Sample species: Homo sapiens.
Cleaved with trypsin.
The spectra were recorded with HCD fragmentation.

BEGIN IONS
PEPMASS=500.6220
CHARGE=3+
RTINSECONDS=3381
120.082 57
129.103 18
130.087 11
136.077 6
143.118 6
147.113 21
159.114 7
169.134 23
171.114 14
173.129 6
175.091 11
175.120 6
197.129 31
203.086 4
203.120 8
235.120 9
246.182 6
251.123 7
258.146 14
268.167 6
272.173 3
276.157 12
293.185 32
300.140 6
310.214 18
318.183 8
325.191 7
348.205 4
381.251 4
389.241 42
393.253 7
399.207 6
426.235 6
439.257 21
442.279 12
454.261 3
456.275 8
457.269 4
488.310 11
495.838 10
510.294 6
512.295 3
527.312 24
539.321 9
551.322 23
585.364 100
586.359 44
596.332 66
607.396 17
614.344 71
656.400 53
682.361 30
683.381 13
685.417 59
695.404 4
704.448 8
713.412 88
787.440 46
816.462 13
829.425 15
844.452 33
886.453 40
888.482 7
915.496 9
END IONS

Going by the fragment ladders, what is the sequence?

With m/z 500.6220 and charge 3+, the precursor has a neutral mass of 1498.844 Da.

y-ion series, C-terminus onward, starting at 19.018 (water plus a proton):
y1 147.113: +128.095 = K
y2 276.157: +129.044 = E
y3 389.241: +113.084 = L/I
y4 488.310: +99.069 = V
y5 585.364: +97.054 = P
y6 656.400: +71.036 = A
y7 787.440: +131.040 = M
Taking the last y ion from MH+ leaves 712.41 = a gap of unknown composition

The b series is read from the N-terminus and starts from a proton (1.007):
b(n) 456.275: +455.268 = a gap of unknown composition
b(n) 527.312: +71.037 = A
b(n) 614.344: +87.032 = S
b(n) 713.412: +99.068 = V
b(n) 844.452: +131.040 = M
b(n) 915.496: +71.044 = A

Result: (455.268 Da)ASVMAPVLEK, incomplete where a mass is shown. L is written for L/I.

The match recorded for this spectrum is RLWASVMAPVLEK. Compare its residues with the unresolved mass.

RLW accounts for the 455.268 gap (calc. 455.264).
Calculated mass 1498.833 Da; observed 1498.844 Da.

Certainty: high
Peak annotations: [(147.113, "y1"), (276.157, "y2"), (389.241, "y3"), (488.310, "y4"), (585.364, "y5"), (293.185, "y5^2"), (656.400, "y6"), (787.440, "y7"), (456.275, "b3"), (527.312, "b4"), (614.344, "b5"), (713.412, "b6"), (844.452, "b7"), (915.496, "b8"), (129.103, "y1-H2O"), (130.087, "y1-NH3"), (258.146, "y2-H2O"), (596.332, "b5-H2O"), (695.404, "b6-H2O"), (348.205, "b6-H2O^2"), (685.417, "a6"), (816.462, "a7"), (169.134, "int. PV-CO"), (175.091, "int. MA-CO"), (197.129, "int. PV"), (203.086, "int. MA"), (268.167, "int. APV"), (300.140, "int. MAP"), (310.214, "int. PVL"), (381.251, "int. APVL"), (399.207, "int. VMAP"), (439.257, "int. PVLE")]